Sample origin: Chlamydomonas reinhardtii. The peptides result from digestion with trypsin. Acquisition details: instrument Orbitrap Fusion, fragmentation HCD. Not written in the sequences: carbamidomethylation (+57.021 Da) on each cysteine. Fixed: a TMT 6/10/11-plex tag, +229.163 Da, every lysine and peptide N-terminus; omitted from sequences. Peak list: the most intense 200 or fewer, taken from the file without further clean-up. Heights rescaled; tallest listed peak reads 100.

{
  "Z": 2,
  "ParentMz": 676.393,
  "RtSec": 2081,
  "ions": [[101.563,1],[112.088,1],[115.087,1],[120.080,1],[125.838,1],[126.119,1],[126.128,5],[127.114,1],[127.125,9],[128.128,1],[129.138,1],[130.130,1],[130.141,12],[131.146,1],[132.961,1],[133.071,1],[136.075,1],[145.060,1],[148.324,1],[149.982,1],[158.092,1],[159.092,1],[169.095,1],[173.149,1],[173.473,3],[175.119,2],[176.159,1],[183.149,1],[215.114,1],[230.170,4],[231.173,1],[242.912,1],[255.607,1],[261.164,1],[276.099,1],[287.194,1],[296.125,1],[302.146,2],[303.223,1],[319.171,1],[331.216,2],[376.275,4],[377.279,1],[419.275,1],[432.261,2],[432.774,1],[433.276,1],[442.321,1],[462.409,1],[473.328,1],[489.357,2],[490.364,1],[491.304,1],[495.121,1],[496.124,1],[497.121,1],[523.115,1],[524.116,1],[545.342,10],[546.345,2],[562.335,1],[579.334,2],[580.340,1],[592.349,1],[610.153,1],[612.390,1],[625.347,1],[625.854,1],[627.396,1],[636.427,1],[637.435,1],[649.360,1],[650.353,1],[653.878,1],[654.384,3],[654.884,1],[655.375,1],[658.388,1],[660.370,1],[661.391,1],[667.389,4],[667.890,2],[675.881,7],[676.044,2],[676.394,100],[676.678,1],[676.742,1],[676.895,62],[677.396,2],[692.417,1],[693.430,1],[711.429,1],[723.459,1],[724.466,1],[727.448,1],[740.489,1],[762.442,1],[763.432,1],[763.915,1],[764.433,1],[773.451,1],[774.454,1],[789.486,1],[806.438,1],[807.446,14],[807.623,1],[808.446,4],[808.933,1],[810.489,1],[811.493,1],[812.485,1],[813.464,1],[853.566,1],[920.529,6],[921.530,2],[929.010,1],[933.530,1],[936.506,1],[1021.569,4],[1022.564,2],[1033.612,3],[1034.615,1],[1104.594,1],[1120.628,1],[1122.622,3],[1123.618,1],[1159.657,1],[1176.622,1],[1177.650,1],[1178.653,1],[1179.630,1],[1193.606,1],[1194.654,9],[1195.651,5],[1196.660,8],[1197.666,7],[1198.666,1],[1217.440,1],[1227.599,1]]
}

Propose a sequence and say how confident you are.
TTFLDLLSGR (very high, 99%)

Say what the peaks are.
112.09 Imm-R-NH3, 120.08 Imm-F, 126.12 tag reporter, 126.13 tag reporter, 127.13 tag reporter, 128.13 tag reporter, 129.14 tag reporter, 130.13 tag reporter, 130.14 tag reporter, 131.15 tag reporter, 145.06 internal SG, 158.09 y1-NH3, 175.12 y1, 215.11 y2-NH3, 230.17 cleaved tag, 231.17 cleaved tag isotope, 302.15 y3-NH3, 303.22 a1, 319.17 y3, 331.22 b1, 432.26 b2, 545.34 y5, 546.35 y5 isotope, 579.33 b3, 580.34 b3 isotope, 660.37 y6, 667.39 precursor-H2O(2+), 667.89 precursor-H2O(2+) isotope, 676.39 precursor(2+), 676.90 precursor(2+) isotope, 677.40 precursor(2+) 2nd isotope, 692.42 b4, 773.45 y7, 774.45 y7 isotope, 807.45 b5, 808.45 b5 isotope, 920.53 b6, 921.53 b6 isotope, 1021.57 y9, 1022.56 y9 isotope, 1033.61 b7, 1034.62 b7 isotope, 1159.66 b9-H2O

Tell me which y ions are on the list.
y1, y3, y5, y6, y7 and y9.